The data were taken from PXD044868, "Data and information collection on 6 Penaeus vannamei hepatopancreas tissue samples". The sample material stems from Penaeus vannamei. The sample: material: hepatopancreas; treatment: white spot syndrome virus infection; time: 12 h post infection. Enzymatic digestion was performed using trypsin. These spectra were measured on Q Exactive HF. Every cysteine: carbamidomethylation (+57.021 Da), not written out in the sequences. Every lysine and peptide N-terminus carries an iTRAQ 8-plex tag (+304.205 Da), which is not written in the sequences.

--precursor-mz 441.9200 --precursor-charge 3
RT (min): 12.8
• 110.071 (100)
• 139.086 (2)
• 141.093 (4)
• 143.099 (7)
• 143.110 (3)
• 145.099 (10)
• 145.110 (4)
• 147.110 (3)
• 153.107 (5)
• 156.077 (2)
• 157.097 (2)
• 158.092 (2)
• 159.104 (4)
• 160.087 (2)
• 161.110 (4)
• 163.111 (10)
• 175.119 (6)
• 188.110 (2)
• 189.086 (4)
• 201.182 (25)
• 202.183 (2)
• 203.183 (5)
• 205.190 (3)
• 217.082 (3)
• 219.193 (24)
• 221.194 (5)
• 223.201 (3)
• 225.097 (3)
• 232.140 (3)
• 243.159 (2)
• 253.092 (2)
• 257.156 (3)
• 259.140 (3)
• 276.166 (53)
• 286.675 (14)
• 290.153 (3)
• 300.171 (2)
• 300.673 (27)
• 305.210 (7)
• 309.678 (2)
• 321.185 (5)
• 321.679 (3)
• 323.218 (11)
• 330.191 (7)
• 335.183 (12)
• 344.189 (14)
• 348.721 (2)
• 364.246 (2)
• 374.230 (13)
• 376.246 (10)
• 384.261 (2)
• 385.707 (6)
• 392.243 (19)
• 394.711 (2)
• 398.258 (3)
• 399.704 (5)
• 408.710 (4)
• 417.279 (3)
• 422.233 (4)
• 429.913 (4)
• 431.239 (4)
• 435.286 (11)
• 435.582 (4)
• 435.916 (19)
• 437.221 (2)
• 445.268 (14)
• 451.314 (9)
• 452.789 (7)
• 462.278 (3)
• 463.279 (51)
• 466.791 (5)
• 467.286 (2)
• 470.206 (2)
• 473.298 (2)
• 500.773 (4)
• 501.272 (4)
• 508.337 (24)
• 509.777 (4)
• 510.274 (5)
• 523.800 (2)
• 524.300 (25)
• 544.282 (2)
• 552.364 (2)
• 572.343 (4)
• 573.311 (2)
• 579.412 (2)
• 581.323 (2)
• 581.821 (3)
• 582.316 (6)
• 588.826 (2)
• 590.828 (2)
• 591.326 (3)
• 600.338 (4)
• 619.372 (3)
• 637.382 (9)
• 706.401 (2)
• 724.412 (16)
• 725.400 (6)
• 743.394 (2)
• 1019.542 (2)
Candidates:
1. SAHSEGK: confident, 99%
Mods: only the fixed ones | Share of listed intensity explained: 49% | Protein match: T-complex protein 1 subunit theta (C7M84_009137, A0A3R7QPD2) | Residues: 469-475
Annotation: y1 = 451.31; y2 = 508.34; y3 = 637.38; y4 = 724.41; y5^2+ = 431.24; b1 = 392.24; b2 = 463.28; b3 = 600.34; b3^2+ = 300.67; b4^2+ = 344.19; b5^2+ = 408.71; b6^2+ = 437.22; y3-H2O = 619.37; y4-H2O = 706.40; y5-H2O^2+ = 422.23; b2-H2O = 445.27; b4-H2O^2+ = 335.18; b5-H2O^2+ = 399.70; a1 = 364.25; a2 = 435.29; a3 = 572.34; p-H2O^3+ = 435.92; int(SE-CO) = 189.09; int(SE) = 217.08; int(HS) = 225.10; imm H = 110.07; intact tag = 305.21